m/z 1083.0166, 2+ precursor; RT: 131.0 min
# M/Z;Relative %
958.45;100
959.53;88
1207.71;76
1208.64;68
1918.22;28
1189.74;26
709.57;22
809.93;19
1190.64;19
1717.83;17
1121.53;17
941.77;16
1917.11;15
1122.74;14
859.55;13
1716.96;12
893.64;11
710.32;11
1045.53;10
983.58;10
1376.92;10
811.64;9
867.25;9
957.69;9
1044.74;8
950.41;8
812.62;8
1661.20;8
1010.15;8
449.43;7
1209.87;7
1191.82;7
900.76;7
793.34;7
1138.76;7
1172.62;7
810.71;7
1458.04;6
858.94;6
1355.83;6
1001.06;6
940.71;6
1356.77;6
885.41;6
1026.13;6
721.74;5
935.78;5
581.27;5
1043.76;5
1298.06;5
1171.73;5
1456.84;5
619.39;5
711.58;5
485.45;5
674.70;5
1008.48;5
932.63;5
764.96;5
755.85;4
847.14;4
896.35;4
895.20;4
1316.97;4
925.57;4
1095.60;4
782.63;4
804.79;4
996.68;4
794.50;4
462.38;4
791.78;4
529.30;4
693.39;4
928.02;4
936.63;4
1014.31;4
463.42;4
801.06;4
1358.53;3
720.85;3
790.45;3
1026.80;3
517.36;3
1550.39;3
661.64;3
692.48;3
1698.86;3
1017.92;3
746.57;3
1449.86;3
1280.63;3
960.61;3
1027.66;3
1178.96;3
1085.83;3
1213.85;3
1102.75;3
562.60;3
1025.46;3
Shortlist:
  YLPMGFTFSYPANQVSITE (99%)
Mass error: -0.0 ppm
Matched intensity: 35%
Source protein: Hexokinase-2 (hxk2, P50521)
Neutral mass: 2164.019 Da
Fragment annotation: 958.45 = y9 | 1207.71 = b10 | 1189.74 = b10-H2O | 709.57 = b6 | 1190.64 = b10-H2O M+1 | 1121.53 = y10 | 1917.11 = b17 | 1716.96 = b15 | 957.69 = b8 | 1044.74 = b9 | 449.43 = y4 | 1355.83 = y12 | 1356.77 = y12 M+1 | 1456.84 = y13 | 782.63 = a7 | 790.45 = y7 | 1698.86 = b15-H2O | 562.60 = b5

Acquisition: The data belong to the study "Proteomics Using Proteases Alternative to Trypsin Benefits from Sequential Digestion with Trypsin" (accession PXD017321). Material from Schizosaccharomyces pombe OY26 was analysed. The sample: strain: oy26; material: whole cell lysate; extract: in-gel digest with GluC. Cleavage enzyme: Glu-C. Precursors were fragmented using CID; instrument: LTQ Orbitrap Elite. MS2 resolution: low (0.5 m/z tolerance).